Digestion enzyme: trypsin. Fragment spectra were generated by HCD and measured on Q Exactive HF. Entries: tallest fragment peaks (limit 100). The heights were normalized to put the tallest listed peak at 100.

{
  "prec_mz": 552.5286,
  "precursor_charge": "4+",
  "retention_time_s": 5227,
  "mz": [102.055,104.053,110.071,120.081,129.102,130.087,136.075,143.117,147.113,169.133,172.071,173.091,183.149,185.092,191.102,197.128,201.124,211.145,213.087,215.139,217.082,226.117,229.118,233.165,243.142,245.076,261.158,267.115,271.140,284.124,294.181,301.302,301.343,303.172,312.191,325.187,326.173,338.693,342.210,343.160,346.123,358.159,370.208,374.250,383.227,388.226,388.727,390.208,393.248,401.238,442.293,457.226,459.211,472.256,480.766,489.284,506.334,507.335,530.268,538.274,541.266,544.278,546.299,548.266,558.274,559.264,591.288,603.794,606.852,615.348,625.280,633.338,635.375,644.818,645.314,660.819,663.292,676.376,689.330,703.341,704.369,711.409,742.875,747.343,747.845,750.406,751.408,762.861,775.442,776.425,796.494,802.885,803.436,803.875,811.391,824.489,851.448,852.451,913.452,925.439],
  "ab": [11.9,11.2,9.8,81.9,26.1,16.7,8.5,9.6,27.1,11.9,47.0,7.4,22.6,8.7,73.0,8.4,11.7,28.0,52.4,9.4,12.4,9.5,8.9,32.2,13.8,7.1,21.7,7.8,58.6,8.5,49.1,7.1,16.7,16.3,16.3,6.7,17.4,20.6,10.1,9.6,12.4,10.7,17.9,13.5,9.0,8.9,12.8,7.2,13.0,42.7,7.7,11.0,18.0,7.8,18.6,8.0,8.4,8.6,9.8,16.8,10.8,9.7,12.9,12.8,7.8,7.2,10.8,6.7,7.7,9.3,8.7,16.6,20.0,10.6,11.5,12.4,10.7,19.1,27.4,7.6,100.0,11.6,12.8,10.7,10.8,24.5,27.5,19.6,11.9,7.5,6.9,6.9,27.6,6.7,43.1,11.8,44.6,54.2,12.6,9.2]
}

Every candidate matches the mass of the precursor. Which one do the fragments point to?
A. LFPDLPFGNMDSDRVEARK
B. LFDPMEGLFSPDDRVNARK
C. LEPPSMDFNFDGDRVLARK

A, namely LFPDLPFGNMDSDRVEARK. For the b and y ions, the match counts are 12 for A, 4 for B and 2 for C.

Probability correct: 99%
Peak assignments:
imm F 120.08
y14++ 811.39
a2 233.17
y12++ 689.33
y1 147.11
y1-H2O 129.10
b2 261.16
y13++ 762.86
y8++ 480.77
int(PDL) 326.17
y9++ 538.27
y1-NH3 130.09
y4-H2O++ 243.14
y3 374.25
p-NH3++++ 548.27
y11++ 660.82
imm E 102.06
imm M 104.05
y14+++ 541.27
y16++ 925.44
y8-NH3++ 472.26
y14-NH3++ 802.89
y10++ 603.79